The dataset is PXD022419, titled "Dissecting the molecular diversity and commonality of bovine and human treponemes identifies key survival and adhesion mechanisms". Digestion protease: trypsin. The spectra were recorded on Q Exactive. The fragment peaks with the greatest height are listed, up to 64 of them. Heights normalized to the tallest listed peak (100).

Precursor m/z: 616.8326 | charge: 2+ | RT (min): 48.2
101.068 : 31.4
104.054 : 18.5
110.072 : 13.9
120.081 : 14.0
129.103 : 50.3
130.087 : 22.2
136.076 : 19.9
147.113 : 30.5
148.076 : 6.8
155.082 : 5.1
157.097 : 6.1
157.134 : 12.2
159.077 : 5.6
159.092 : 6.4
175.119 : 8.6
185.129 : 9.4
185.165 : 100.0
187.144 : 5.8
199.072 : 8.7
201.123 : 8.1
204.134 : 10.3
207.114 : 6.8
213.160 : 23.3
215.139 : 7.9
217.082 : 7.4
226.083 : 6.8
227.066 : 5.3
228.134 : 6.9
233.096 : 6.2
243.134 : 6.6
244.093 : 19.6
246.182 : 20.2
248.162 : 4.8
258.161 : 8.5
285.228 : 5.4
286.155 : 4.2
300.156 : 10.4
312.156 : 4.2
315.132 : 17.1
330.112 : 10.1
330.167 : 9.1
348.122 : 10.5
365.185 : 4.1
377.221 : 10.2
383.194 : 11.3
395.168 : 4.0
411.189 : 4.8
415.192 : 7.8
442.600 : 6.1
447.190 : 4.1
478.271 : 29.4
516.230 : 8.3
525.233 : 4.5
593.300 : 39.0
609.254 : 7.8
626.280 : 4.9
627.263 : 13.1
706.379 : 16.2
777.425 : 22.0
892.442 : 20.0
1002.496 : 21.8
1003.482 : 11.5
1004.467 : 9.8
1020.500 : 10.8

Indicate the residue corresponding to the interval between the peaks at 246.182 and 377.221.
The spacing of 131.039 matches methionine (M), whose residue mass is 131.040.

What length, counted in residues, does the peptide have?
A total of 11 residues.

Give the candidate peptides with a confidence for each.
- LVQDAIDTMVK (0.99)

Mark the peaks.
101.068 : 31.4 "none"
104.054 : 18.5 "imm(M)"
110.072 : 13.9 "none"
120.081 : 14.0 "none"
129.103 : 50.3 "y1-H2O"
130.087 : 22.2 "y1-NH3"
136.076 : 19.9 "none"
147.113 : 30.5 "y1"
148.076 : 6.8 "none"
155.082 : 5.1 "none"
157.097 : 6.1 "none"
157.134 : 12.2 "AI-CO internal"
159.077 : 5.6 "none"
159.092 : 6.4 "none"
175.119 : 8.6 "none"
185.129 : 9.4 "AI internal"
185.165 : 100.0 "a2"
187.144 : 5.8 "none"
199.072 : 8.7 "DT-H2O internal"
201.123 : 8.1 "none"
204.134 : 10.3 "none"
207.114 : 6.8 "none"
213.160 : 23.3 "b2"
215.139 : 7.9 "none"
217.082 : 7.4 "DT internal"
226.083 : 6.8 "none"
227.066 : 5.3 "none"
228.134 : 6.9 "VQ internal"
233.096 : 6.2 "TM internal"
243.134 : 6.6 "none"
244.093 : 19.6 "QD internal"
246.182 : 20.2 "y2"
248.162 : 4.8 "none"
258.161 : 8.5 "none"
285.228 : 5.4 "none"
286.155 : 4.2 "none"
300.156 : 10.4 "DAI internal"
312.156 : 4.2 "IDT-H2O internal"
315.132 : 17.1 "QDA internal"
330.112 : 10.1 "DTM-H2O internal"
330.167 : 9.1 "IDT internal"
348.122 : 10.5 "DTM internal"
365.185 : 4.1 "none"
377.221 : 10.2 "y3"
383.194 : 11.3 "none"
395.168 : 4.0 "none"
411.189 : 4.8 "none"
415.192 : 7.8 "none"
442.600 : 6.1 "none"
447.190 : 4.1 "DTMV internal"
478.271 : 29.4 "y4"
516.230 : 8.3 "none"
525.233 : 4.5 "none"
593.300 : 39.0 "y5"
609.254 : 7.8 "none"
626.280 : 4.9 "none"
627.263 : 13.1 "none"
706.379 : 16.2 "y6"
777.425 : 22.0 "y7"
892.442 : 20.0 "y8"
1002.496 : 21.8 "y9-H2O"
1003.482 : 11.5 "y9-NH3"
1004.467 : 9.8 "none"
1020.500 : 10.8 "y9"

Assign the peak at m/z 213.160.
At m/z 213.160: b2, corresponding to the first 2 residues (LV), charge 1+.

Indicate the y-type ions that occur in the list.
y1, y2, y3, y4, y5, y6, y7, y8 and y9.

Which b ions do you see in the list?
b2.